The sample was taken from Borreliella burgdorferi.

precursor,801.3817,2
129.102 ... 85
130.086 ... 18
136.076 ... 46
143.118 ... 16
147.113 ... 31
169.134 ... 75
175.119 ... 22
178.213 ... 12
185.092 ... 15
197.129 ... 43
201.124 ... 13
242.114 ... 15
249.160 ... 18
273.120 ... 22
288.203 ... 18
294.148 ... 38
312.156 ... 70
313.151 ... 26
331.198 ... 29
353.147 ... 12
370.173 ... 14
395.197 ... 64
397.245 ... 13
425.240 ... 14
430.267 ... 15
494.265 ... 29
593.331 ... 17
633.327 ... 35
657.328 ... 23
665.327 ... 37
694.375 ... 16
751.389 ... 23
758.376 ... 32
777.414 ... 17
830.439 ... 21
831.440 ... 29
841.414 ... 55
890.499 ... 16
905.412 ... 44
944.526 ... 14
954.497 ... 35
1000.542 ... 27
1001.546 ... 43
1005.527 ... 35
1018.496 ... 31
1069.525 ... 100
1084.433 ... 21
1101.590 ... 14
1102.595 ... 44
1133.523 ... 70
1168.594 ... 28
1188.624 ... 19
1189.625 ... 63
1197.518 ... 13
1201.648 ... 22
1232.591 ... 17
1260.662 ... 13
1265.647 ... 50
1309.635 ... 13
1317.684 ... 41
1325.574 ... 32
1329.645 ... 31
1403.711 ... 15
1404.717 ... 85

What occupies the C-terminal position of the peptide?
Lysine (K)

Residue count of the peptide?
Its length is 14 residues.

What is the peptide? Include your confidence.
ASNPVDIM[+15.9949]TYVTM[+15.9949]K
P(correct): 99%

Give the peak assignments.
1069.53: y9-CH4SO, 129.10: y1-H2O, 1133.52: y9, 312.16: internal PVD, 395.20: y3, 841.41: y7-CH4SO, 1265.65: y11-CH4SO, 136.08: Y immonium, 905.41: y7, 294.15: y2, 665.33: y11^2+, 633.33: y11-CH4SO^2+, 954.50: y8-CH4SO, 758.38: y6, 1018.50: y8, 147.11: y1, 1329.65: y11, 331.20: y3-CH4SO, 494.27: y4, 1168.59: y10-CH4SO, 657.33: y5, 273.12: b3, 130.09: y1-NH3, 1232.59: y10, 593.33: y5-CH4SO, 694.38: y6-CH4SO, 430.27: y4-CH4SO, 370.17: b4, 425.24: internal PVDI, 353.15: b4-NH3